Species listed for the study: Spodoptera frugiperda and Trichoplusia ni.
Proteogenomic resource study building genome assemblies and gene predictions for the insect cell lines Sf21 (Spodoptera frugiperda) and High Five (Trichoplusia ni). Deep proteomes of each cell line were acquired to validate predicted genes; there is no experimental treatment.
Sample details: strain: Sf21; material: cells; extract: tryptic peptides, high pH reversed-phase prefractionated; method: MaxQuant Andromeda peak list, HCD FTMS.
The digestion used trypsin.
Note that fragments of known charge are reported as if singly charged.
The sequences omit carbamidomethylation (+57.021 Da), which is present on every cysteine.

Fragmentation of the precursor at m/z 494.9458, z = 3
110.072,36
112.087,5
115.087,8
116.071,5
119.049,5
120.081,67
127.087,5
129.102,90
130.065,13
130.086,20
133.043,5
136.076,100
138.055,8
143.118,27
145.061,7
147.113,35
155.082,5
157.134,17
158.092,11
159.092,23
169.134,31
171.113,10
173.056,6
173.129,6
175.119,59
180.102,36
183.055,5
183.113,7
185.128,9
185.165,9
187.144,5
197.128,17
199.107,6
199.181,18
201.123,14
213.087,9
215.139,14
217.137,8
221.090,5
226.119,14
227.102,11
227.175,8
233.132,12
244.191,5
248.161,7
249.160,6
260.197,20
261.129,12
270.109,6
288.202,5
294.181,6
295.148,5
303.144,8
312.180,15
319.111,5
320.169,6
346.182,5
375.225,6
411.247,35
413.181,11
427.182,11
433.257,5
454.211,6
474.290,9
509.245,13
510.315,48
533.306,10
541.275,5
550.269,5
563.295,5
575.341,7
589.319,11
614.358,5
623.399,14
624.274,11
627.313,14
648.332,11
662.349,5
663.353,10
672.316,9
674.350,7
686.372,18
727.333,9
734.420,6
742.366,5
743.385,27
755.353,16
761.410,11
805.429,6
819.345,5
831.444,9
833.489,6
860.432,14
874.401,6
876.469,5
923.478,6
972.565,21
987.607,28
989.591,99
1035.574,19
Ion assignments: 110.07 = immonium H | 112.09 = immonium R-NH3 | 136.08 = immonium Y | 158.09 = y1-NH3 | 159.09 = immonium W | 175.12 = y1 | 221.09 = b2 | 295.15 = y2-NH3 | 312.18 = y2 | 411.25 = y3 | 413.18 = internal PEW | 510.32 = y4 | 541.28 = internal KPEW | 623.40 = y5 | 674.35 = b6 | 860.43 = b7 | 1035.57 = y8
Candidate sequences:
  YGVKPEWLVVHR [0.99]
PTMs: none
Calculated monoisotopic mass: 1481.8143 Da
Precursor error: +0.8 ppm
Matched intensity: 27%
Order taken from the database: Y1-G2, V3-K4, P5-E6